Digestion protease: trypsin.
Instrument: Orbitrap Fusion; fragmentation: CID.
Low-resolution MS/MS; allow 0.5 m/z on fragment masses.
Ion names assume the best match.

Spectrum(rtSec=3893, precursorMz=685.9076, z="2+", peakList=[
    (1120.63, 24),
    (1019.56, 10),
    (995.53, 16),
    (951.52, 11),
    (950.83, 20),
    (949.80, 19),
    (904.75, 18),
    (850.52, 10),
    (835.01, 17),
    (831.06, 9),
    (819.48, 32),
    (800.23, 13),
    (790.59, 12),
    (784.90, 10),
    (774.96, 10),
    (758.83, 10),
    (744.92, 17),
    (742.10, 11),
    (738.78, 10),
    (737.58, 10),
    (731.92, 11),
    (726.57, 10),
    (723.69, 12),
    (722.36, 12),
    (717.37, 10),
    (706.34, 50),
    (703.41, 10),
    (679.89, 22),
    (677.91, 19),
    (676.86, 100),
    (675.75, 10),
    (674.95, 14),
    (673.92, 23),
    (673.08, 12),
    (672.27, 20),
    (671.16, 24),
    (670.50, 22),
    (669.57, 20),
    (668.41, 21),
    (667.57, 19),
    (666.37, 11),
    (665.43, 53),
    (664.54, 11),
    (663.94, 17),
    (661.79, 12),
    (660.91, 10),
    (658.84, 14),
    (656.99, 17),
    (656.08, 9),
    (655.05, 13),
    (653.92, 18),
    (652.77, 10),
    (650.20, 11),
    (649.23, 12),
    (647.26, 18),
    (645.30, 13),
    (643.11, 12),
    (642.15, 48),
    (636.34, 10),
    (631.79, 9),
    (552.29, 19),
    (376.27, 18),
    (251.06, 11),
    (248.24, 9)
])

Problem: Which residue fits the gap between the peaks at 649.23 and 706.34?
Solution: Measured gap 57.11 versus residue mass 57.02: a match to glycine (G).

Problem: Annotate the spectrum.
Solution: 376.27 y1 +K(tmt) | 649.23 y3 +C(cam)I | 706.34 y4 +G | 819.48 y5 +I | 1019.56 y7 +SL | 1120.63 y8 +T | 251.06 b2 +IH | 552.29 b5 +TSL | 665.43 b6 +I | 722.36 b7 +G | 995.53 b9 +C(cam)I | 676.86 prec-18^2+ | 666.37 b6 M+1

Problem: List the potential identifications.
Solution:
1. IHTSLIGC(cam)IK(tmt)	0.99

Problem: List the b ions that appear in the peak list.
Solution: b2, b5, b6, b7 and b9.

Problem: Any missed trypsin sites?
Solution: Count: 0.

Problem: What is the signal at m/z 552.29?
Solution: Ion b5 is the peak at m/z 552.29: the first 5 residues (IHTSL), charge 1+.

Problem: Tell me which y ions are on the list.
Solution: y1, y3, y4, y5, y7 and y8.